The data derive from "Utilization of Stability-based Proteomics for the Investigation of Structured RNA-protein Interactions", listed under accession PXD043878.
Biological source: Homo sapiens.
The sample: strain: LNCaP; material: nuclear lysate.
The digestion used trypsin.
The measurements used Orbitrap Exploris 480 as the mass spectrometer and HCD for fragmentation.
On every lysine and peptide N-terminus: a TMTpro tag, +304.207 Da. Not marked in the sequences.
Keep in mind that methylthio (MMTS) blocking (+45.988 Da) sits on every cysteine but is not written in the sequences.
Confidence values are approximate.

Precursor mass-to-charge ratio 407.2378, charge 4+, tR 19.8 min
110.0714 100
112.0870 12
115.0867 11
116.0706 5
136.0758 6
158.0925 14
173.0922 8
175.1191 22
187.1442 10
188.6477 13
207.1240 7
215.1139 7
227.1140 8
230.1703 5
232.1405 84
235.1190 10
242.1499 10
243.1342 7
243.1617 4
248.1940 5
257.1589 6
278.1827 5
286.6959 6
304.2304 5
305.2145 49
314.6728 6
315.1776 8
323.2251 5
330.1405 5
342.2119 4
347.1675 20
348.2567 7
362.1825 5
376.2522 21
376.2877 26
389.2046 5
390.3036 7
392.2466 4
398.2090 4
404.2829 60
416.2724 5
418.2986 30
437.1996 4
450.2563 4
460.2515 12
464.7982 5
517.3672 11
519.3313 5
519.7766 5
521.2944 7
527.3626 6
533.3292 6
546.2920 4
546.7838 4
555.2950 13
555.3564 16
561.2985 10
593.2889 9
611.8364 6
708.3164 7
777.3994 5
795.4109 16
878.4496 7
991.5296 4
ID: VLASRPHTLDGR
How sure: high
Modifications: only the fixed ones
Formula: C64[13C]7H121N21[15N]2O20
Monoisotopic mass: 1624.9334 Da
Precursor error: -6.9 ppm
Explained intensity: 66%
Source protein: DAZ-associated protein 1 (DAZAP1, Q96EP5)
Measured neutral mass: 1624.922 Da
Termini: one end was not made by the enzyme
Order not fixed by the main ion series: S4-R5
Fragment matches: 110.0714 [immonium H] | 232.1405 [y2] | 404.2829 [b1] | 305.2145 [whole tag] | 376.2877 [a1] | 175.1191 [y1] | 347.1675 [y3] | 795.4109 [y7] | 158.0925 [y1-17] | 555.2950 [y10(2+)] | 460.2515 [y4] | 112.0870 [immonium R-17] | 517.3672 [b2] | 235.1190 [int PH] | 561.2985 [y5] | 315.1776 [int ASR] | 215.1139 [y2-17] | 207.1240 [int PH-28] | 533.3292 [b7(2+)] | 611.8364 [y11(2+)] | 777.3994 [y7-18] | 330.1405 [y3-17] | 416.2724 [b5(2+)] | 519.7766 [y9(2+)] | 464.7982 [b6(2+)] | 389.2046 [y7-18(2+)] | 398.2090 [y7(2+)] | 546.2920 [y10-18(2+)] | 546.7838 [y10-17(2+)]